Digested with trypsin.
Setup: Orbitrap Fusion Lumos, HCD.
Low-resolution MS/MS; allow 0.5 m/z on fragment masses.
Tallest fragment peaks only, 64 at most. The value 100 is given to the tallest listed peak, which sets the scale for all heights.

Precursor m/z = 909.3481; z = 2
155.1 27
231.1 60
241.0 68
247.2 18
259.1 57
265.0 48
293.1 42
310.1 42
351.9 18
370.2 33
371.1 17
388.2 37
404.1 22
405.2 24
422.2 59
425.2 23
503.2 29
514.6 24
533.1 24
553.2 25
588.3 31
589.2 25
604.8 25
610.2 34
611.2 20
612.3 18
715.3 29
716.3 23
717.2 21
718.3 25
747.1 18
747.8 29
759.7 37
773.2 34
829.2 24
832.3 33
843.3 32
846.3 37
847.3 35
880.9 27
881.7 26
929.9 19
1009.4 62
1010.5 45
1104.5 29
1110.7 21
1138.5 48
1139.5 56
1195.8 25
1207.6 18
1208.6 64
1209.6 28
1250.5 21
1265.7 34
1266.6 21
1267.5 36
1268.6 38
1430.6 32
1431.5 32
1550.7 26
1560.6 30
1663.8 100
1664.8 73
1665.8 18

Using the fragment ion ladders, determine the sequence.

From precursor m/z 909.3481 and charge 2+, the neutral mass comes to 1816.682 Da.

Stepping through the y ions from the C-terminus, beginning from water plus a proton (19.018):
y2 310.1: +291.1 = a gap consistent with K/Q + Y
y3 425.2: +115.1 = D
y4 588.3: +163.1 = Y
y6 846.3: +258.0 = tentatively E + E
y7 1009.4: +163.1 = Y
y8 1138.5: +129.1 = E
y9 1267.5: +129.0 = E
y10 1430.6: +163.1 = Y
Step from the final y ion to the whole peptide (MH+): 387.1 = a stretch that the mass alone does not identify

b series, N-terminal residue first, counted from a proton (1.007):
b2 259.1: +258.1 = tentatively E + E
b3 388.2: +129.1 = E

Partial sequence: <258.1>EYEEY<258.0>YD<291.1>.

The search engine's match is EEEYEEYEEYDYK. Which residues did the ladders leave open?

Gap 258.1 -> EE (258.085)
Gap 258.0 -> EE (258.085)
Gap 291.1 -> YK (291.158)
Its calculated mass is 1816.684 Da, and the precursor gives 1816.682.

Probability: 0.99
Fragment assignments:
- 310.1: y2
- 425.2: y3
- 588.3: y4
- 846.3: y6
- 1009.4: y7
- 1138.5: y8
- 1267.5: y9
- 1430.6: y10
- 259.1: b2
- 388.2: b3
- 293.1: y2-NH3
- 829.2: y6-NH3
- 1250.5: y9-NH3
- 241.0: b2-H2O
- 533.1: b4-H2O
- 231.1: a2
- 1010.5: y7 13C
- 1431.5: y10 13C